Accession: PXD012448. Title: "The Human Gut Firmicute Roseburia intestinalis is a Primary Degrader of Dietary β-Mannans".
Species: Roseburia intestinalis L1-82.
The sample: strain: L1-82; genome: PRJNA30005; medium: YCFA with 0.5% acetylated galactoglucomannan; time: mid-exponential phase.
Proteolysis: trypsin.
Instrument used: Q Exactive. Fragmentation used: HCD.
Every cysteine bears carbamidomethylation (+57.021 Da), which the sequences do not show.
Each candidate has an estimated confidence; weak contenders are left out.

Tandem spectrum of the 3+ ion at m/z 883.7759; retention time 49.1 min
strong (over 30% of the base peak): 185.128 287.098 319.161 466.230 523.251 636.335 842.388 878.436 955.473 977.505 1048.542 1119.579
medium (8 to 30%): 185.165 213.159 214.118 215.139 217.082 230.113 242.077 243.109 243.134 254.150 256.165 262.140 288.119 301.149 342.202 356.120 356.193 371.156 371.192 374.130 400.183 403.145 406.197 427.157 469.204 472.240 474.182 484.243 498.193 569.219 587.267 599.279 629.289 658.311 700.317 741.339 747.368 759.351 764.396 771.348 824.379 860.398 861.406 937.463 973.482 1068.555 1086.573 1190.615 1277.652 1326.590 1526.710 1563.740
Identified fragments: 185.13 b2, 214.12 VN internal, 215.14 TI internal, 217.08 DT internal, 230.11 SAA internal, 243.11 NQ internal, 256.17 b3, 262.14 y2, 287.10 GGGD internal, 288.12 ADT internal, 301.15 y3-H2O, 319.16 y3, 356.19 NQL internal, 371.19 b4, 403.15 ADTD internal, 466.23 y4, 472.24 b5, 523.25 y5, 587.27 b6, 636.34 y6, 658.31 b7, 741.34 b8-H2O, 747.37 y7-NH3, 759.35 b8, 764.40 y7, 842.39 b9-H2O, 860.40 b9, 861.41 y8-NH3, 878.44 y8, 937.46 y20-NH3++, 955.47 b10-H2O, 973.48 b10, 977.51 y9, 1048.54 y10, 1068.56 b11-H2O, 1086.57 b11, 1119.58 y11, 1190.62 y12, 1277.65 y13, 1563.74 y17
Top candidate: ALADTDATTIIGGGDSAAAVNQLGFGDK (very strong, 99%)
Elemental formula: C112H181N31O43
Bonds covered: 22 of 27
Protein: Phosphoglycerate kinase (pgk, C7GDN2)
Protein positions: 351-378
Protein's organism: Roseburia intestinalis
Residues the ladder does not order: A1-L2, G12-D15, D27-K28
Probable second peptide in the scan: VLEYLGYLGITVDAQANEVHGEEK (3+), giving 213.16 b2, 342.20 b3, 599.28 y5, 1326.59 y12, 1526.71 y14